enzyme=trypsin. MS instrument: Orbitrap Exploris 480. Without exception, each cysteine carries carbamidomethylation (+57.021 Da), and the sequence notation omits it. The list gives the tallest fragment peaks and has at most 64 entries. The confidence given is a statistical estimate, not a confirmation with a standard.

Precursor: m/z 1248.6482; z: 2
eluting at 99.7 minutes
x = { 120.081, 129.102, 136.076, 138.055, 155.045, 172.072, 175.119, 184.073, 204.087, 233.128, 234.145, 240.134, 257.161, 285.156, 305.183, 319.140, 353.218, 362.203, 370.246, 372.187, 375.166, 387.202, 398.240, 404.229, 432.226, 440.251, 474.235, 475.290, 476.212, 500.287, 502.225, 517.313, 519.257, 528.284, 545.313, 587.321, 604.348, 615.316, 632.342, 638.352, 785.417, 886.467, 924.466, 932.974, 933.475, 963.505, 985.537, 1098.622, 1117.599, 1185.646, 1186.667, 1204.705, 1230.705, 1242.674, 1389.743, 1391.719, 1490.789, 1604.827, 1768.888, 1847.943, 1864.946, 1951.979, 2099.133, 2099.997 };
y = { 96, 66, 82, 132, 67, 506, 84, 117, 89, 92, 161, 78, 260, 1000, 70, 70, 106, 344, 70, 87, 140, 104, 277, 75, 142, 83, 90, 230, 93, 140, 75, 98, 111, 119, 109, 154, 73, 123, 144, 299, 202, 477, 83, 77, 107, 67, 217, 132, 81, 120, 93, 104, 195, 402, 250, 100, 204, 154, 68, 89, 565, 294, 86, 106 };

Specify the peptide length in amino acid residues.
The peptide has 23 residues.

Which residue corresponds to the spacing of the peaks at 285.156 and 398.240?
The observed gap, 113.084, agrees with the residue mass of leucine or isoleucine (L/I), 113.084.

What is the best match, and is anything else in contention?
* GNILFSPYNTFGSLVTFYLGASK (very high, 99%)

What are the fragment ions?
120.08 → F immonium
129.10 → y1-H2O
136.08 → Y immonium
155.05 → b2-NH3
172.07 → b2
234.15 → y2
257.16 → a3
285.16 → b3
305.18 → y3
362.20 → y4
370.25 → a4
375.17 → internal-PYN
398.24 → b4
475.29 → y5
476.21 → internal-PYNT
517.31 → a5
528.28 → b5-NH3
545.31 → b5
604.35 → a6
615.32 → b6-NH3
632.34 → b6
638.35 → y6
785.42 → y7
886.47 → y8
924.47 → y17-NH3²⁺
932.97 → y17²⁺
933.48 → y17²⁺+i
985.54 → y9
1098.62 → y10
1185.65 → y11
1242.67 → y12
1389.74 → y13
1490.79 → y14
1604.83 → y15
1864.95 → y17
1951.98 → y18

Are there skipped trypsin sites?
None present.

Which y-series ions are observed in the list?
y2, y3, y4, y5, y6, y7, y8, y9, y10, y11, y12, y13, y14, y15, y17 and y18.

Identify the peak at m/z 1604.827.
m/z 1604.827 is y15: the last 15 residues (NTFGSLVTFYLGASK), charge 1+.